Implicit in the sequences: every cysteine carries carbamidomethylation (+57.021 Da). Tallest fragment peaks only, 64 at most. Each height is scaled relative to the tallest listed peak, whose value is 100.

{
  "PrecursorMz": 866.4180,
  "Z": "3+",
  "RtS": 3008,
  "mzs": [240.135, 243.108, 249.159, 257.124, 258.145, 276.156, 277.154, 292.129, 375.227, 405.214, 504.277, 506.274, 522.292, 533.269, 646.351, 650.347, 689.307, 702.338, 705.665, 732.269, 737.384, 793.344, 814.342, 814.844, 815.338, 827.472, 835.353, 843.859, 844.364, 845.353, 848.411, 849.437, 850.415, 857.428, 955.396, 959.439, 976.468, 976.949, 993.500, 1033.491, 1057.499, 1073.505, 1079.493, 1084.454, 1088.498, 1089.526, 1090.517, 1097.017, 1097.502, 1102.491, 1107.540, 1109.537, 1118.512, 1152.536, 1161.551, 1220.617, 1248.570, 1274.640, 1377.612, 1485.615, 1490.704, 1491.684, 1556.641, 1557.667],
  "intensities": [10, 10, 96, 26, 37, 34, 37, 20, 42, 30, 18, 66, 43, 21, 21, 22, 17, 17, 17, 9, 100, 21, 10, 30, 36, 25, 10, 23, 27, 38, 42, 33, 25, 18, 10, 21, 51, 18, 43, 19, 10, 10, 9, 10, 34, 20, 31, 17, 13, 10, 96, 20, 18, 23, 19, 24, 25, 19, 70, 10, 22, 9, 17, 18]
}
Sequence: LYQQLDDKDEEINQQSQFVEK, almost certain
PTMs: none | Elemental formula: C112H173N29O42 | Calculated mass: 2596.2293 Da | Mass error: +1.1 ppm | Matched intensity: 63% | Bond coverage: 13 of 20 | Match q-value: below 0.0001 | Measured neutral mass: 2596.232 Da | Residues whose order the peaks leave open: L1-Y2, D6-E10, E20-K21
Ion assignments: 276.156 -> y2 +EK, 375.227 -> y3 +V, 522.292 -> y4 +F, 650.347 -> y5 +Q, 737.384 -> y6 +S, 993.500 -> y8 +QQ, 1107.540 -> y9 +N, 1220.617 -> y10 +I, 1097.017 -> y18++, 277.154 -> b2 +LY, 405.214 -> b3 +Q, 533.269 -> b4 +Q, 646.351 -> b5 +L, 1248.570 -> b10, 1377.612 -> b11 +E, 689.307 -> b11++, 1490.704 -> b12 +I, 1161.551 -> b19++, 258.145 -> y2-H2O, 504.277 -> y4-H2O, 848.411 -> y7-NH3, 976.468 -> y8-NH3, 1089.526 -> y9-H2O, 1090.517 -> y9-NH3, 1088.498 -> y18-NH3++, 1102.491 -> b9-NH3, 1152.536 -> b19-H2O++, 249.159 -> a2, 243.108 -> NQ internal, 257.124 -> QQ internal, 292.129 -> YQ internal

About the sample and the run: The sample is from Nasonia vitripennis. The protease used was trypsin. The data come from Q Exactive HF.